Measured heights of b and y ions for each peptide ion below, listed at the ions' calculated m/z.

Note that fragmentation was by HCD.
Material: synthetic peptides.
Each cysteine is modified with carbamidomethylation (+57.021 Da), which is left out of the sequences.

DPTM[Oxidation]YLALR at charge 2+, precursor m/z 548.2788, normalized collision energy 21
175.12;28 y1+
213.09;19 b2+
288.20;23 y2+
314.13;29 b3+
359.24;61 y3+
391.72;2 y6++
442.24;85 y7++
461.17;36 b4+
472.32;42 y4+
490.77;78 y8++
624.23;25 b5+
635.39;100 y5+
737.32;31 b6+
782.42;56 y6+
808.35;13 b7+
883.47;43 y7+
921.44;20 b8+

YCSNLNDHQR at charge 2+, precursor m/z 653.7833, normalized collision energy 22
175.12;6 y1+
303.18;14 y2+
324.10;51 b2+
411.13;5 b3+
440.24;26 y3+
492.24;23 y8++
555.26;7 y4+
572.25;50 y9++
638.26;7 b5+
669.31;37 y5+
782.39;13 y6+
867.33;7 b7+
896.43;24 y7+
983.47;100 y8+
1004.39;16 b8+

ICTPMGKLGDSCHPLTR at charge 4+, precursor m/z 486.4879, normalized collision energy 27
175.12;3 y1+
243.66;11 y4++
274.12;21 b2+
276.17;2 y2+
312.18;5 y5++
375.17;5 b3+
389.25;3 y3+
392.20;2 y6++
428.56;1 y11+++
435.72;15 y7++
447.56;3 y12+++
472.22;1 b4+
486.30;77 y4+
491.24;9 y13+++
493.23;2 y8++
521.74;22 y9++
523.59;100 y14+++
537.26;1 b10++
557.28;92 y15+++
578.28;21 y10++
590.28;1 b16+++
610.62;53 y16+++
623.36;6 y5+
642.33;2 y11++
660.28;1 b6+
670.84;25 y12++
736.36;14 y13++
783.39;2 y6+
784.89;61 y14++
788.38;1 b7+
835.41;2 y15++
870.43;3 y7+
985.45;1 y8+
1042.47;4 y9+
1155.56;3 y10+

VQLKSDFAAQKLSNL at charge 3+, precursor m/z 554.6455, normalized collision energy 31
132.10;36 y1+
228.13;100 b2+
246.14;11 y2+
333.18;9 y3+
341.22;21 b3+
387.23;6 y7++
409.72;16 b7++
445.24;10 b8++
446.26;6 y4+
480.76;5 b9++
556.35;5 b5+
574.36;45 y5+
608.84;36 b11++
661.36;11 y12++
665.38;20 b12++
671.37;22 b6+
702.41;33 y6+
708.90;16 b13++
717.90;18 y13++
765.92;19 b14++
773.45;53 y7+
781.93;5 y14++
818.44;44 b7+
889.48;27 b8+
960.51;12 b9+
1088.57;15 b10+
1193.62;4 y11+

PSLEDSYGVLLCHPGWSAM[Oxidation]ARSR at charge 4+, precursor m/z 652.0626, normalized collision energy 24
175.12;9 y1+
185.09;34 b2+
298.18;13 b3+
427.22;16 b4+
515.58;11 y13+++
542.25;13 b5+
553.27;21 y14+++
567.78;82 y10++
586.30;13 y15+++
605.30;29 y16+++
636.31;100 y11++
659.66;19 y17+++
688.67;38 y18+++
716.32;57 y12++
727.01;39 y19+++
736.35;18 b13++
770.02;51 y20+++
772.86;62 y13++
807.72;44 y21+++
829.41;50 y14++
836.73;31 y22+++
849.36;16 b8+
878.94;19 y15++
907.45;20 y16++
948.43;20 b9+
1061.52;15 b10+

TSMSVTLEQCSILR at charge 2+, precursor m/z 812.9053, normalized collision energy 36
175.12;48 y1+
189.09;26 b2+
288.20;9 y2+
320.13;4 b3+
401.29;5 y3+
407.16;7 b4+
488.32;9 y4+
648.35;16 y5+
776.41;37 y6+
905.45;61 y7+
1018.53;44 y8+
1119.58;100 y9+
1218.65;21 y10+
1305.68;32 y11+
1436.72;6 y12+

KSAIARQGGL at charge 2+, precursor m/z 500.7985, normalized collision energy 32
132.10;2 y1+
189.12;1 y2+
216.13;5 b2+
246.14;1 y3+
287.17;3 b3+
357.72;1 y7++
374.20;1 y4+
378.23;1 b7++
400.26;2 b4+
406.74;1 b8++
435.25;3 b9++
471.29;1 b5+
530.30;6 y5+
601.34;31 y6+
627.39;1 b6+
714.43;20 y7+
755.45;1 b7+
785.46;46 y8+
812.47;1 b8+
869.50;1 b9+
872.49;100 y9+

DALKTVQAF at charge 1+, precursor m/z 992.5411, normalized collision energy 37
166.09;24 y1+
187.07;92 b2+
300.16;46 b3+
428.25;27 b4+
529.30;100 b5+
628.37;19 b6+

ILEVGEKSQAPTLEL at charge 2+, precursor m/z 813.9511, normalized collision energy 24
132.10;3 y1+
227.18;49 b2+
261.14;18 y2+
356.22;55 b3+
374.23;15 y3+
455.29;18 b4+
475.28;2 y4+
512.31;5 b5+
528.29;5 b10++
572.33;100 y5+
576.82;6 b11++
627.34;28 b12++
641.35;10 b6+
643.37;21 y6+
683.88;20 b13++
700.87;6 y13++
748.40;34 b14++
757.41;4 y14++
769.45;7 b7+
771.42;2 y7+
856.48;6 b8+
858.46;4 y8+
984.54;28 b9+
986.55;10 y9+
1055.57;99 b10+
1115.59;6 y10+
1172.62;40 y11+
1253.67;24 b12+
1271.68;22 y12+
1366.76;31 b13+
1400.73;20 y13+
1513.81;2 y14+

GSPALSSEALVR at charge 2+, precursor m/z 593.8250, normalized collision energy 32
145.06;5 b2+
175.12;31 y1+
242.11;9 b3+
274.19;4 y2+
313.15;25 b4+
381.21;4 y7++
387.27;2 y3+
426.23;13 b5+
458.31;9 y4+
521.80;100 y10++
587.35;9 y5+
674.38;26 y6+
761.42;88 y7+
874.50;48 y8+
945.54;25 y9+
1042.59;7 y10+

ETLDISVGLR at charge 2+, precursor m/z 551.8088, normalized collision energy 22
175.12;5 y1+
231.10;16 b2+
288.20;3 y2+
344.18;1 b3+
345.22;76 y3+
436.76;10 y8++
444.29;25 y4+
459.21;8 b4+
487.29;3 y9++
531.32;100 y5+
572.29;6 b5+
644.41;25 y6+
659.32;3 b6+
758.39;3 b7+
759.44;34 y7+
872.52;27 y8+

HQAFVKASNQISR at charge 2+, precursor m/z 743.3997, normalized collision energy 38
175.12;20 y1+
262.15;11 y2+
266.12;74 b2+
337.16;23 b3+
704.37;32 y6+
775.41;49 y7+
903.50;75 y8+
1002.57;40 y9+
1149.64;45 y10+
1220.67;100 y11+
1348.73;19 y12+